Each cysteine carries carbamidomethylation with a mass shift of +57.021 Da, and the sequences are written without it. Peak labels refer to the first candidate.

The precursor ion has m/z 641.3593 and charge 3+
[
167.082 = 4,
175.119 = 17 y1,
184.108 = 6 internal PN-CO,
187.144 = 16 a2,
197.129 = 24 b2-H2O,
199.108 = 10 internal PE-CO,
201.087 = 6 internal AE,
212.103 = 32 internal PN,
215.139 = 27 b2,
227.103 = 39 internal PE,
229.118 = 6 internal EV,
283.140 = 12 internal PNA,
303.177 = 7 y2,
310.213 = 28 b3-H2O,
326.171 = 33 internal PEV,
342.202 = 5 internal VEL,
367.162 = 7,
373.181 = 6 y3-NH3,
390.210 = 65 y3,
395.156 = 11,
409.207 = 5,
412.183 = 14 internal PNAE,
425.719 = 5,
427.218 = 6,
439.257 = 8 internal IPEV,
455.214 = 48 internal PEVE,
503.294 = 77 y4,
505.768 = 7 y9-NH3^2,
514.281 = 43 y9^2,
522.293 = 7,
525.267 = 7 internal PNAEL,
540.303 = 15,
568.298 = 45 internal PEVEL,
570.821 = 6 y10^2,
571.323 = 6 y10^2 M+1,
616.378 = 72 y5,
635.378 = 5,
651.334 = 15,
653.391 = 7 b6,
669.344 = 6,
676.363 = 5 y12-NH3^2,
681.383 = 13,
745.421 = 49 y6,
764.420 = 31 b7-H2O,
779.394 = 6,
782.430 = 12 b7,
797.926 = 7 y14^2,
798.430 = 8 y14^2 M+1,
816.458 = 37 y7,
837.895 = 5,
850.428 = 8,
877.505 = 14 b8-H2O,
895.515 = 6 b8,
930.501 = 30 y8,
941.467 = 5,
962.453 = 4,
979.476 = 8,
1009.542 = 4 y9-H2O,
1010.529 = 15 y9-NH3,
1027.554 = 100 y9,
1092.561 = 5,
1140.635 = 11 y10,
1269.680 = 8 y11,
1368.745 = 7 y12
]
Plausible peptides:
#1 LTIPEVELPNAELLSQR - very high, 99%
Modified residues: none; Formula: C85H144N22O28; Theoretical neutral mass: 1921.0520 Da; Precursor error: +2.1 ppm; Explained intensity: 88%; Bond coverage: 14 of 16; From protein: ATP-dependent RNA helicase DeaD (deaD, A0A6L9JST2); Observed mass: 1921.056 Da

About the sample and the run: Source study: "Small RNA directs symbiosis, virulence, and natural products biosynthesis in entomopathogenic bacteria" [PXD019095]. Material from Photorhabdus laumondii was analysed. Peptides were generated by digestion with trypsin. Instrument used: Q Exactive.